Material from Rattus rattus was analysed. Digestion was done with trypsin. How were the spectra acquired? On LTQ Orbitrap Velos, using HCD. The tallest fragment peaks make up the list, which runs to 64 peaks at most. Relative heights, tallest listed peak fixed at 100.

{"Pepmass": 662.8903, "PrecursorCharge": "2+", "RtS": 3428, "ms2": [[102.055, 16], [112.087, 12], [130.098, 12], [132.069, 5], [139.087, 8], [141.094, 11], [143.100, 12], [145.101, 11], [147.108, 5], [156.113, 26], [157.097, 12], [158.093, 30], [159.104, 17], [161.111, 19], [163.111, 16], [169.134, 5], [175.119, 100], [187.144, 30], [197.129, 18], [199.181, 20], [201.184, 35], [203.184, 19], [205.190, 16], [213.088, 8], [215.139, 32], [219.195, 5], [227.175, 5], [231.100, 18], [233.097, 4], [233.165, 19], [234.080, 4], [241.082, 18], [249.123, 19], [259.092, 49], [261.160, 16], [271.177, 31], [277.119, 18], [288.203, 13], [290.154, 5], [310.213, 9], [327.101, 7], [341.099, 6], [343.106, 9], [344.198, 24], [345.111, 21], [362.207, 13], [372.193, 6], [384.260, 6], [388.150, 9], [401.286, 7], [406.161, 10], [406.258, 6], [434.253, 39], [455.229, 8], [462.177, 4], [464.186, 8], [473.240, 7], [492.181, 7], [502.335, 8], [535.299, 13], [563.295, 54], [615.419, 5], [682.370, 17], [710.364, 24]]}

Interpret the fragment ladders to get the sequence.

At charge 2+, a precursor m/z of 662.8903 gives a neutral mass of 1323.766 Da.

y series, reading in from the C-terminus, initial value water plus a proton (19.018):
y1 175.119: +156.101 = R
y2 288.203: +113.084 = L/I
y3 401.286: +113.083 = L/I
y4 502.335: +101.049 = T
y5 615.419: +113.084 = L/I
Beyond the last y ion, up to the whole peptide (MH+): 709.35 = a gap of unknown composition

b series | from N-terminus | start H+ (1.007):
b1 434.253: +433.246 = E with the terminal +304.21
b2 563.295: +129.042 = E
b3 710.364: +147.069 = F

The peptide matched here is [iTRAQ8plex]-EEFLTLIR; its mass is calculated as 1323.771 Da. The mass differences alone cannot distinguish L from I.

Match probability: 99%
Ions assigned:
- 102.055: immonium E
- 112.087: immonium R-NH3
- 158.093: y(1)-NH3
- 175.119: y(1)
- 271.177: y(2)-NH3
- 288.203: y(2)
- 344.198: int FLT-H2O
- 362.207: int FLT
- 384.260: y(3)-NH3
- 401.286: y(3)
- 406.258: a(1)
- 434.253: b(1)
- 502.335: y(4)
- 535.299: a(2)
- 563.295: b(2)
- 615.419: y(5)
- 682.370: a(3)
- 710.364: b(3)